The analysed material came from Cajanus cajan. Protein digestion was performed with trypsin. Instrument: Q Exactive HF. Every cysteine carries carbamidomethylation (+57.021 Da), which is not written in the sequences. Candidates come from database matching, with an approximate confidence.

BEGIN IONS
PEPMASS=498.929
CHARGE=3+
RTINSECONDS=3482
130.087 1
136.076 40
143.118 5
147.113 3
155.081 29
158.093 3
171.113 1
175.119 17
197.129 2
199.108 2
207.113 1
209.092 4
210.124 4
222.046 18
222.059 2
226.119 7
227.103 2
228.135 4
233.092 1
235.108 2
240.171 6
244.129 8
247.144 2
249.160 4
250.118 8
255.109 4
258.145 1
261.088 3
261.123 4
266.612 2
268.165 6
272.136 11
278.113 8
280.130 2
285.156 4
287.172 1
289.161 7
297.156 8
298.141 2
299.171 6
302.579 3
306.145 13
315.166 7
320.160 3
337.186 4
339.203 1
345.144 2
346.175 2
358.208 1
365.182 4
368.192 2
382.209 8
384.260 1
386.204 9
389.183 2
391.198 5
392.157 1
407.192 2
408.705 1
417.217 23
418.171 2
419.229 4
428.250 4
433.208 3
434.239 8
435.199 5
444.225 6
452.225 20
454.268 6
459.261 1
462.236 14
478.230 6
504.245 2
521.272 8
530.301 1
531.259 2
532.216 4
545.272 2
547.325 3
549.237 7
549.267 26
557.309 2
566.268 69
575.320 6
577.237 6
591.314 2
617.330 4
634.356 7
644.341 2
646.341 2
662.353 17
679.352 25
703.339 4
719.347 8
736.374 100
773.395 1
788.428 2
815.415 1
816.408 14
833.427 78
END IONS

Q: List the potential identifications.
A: DKAAYIPGINYNR
Probability correct: 99%

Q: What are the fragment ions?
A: y1 at 175.12, y2 at 289.16, y3 at 452.23, y4 at 566.27, y5 at 679.35, y6 at 736.37, y7 at 833.43, y7²⁺ at 417.22, b2 at 244.13, b3 at 315.17, b4 at 386.20, b5 at 549.27, b6 at 662.35, y1-NH3 at 158.09, y2-NH3 at 272.14, y3-NH3 at 435.20, y4-NH3 at 549.24, y6-NH3 at 719.35, y7-NH3 at 816.41, y7-NH3²⁺ at 408.71, b2-H2O at 226.12, b2-NH3 at 227.10, b3-H2O at 297.16, b3-NH3 at 298.14, b4-H2O at 368.19, b5-H2O at 531.26, b6-H2O at 644.34, a3 at 287.17, a4 at 358.21, a5 at 521.27, a6 at 634.36, internal GI-CO at 143.12, internal PG at 155.08, internal GI at 171.11, internal AY-CO at 207.11, internal IN at 228.14, internal AY at 235.11, internal NY-CO at 250.12, internal IPG at 268.17, internal NY at 278.11, internal GIN at 285.16, internal AAY at 306.15, internal PGIN at 382.21, internal INY at 391.20, internal NYN at 392.16, internal AAYI at 419.23, internal KAAY at 434.24, internal PGINY at 545.27, imm(Y) at 136.08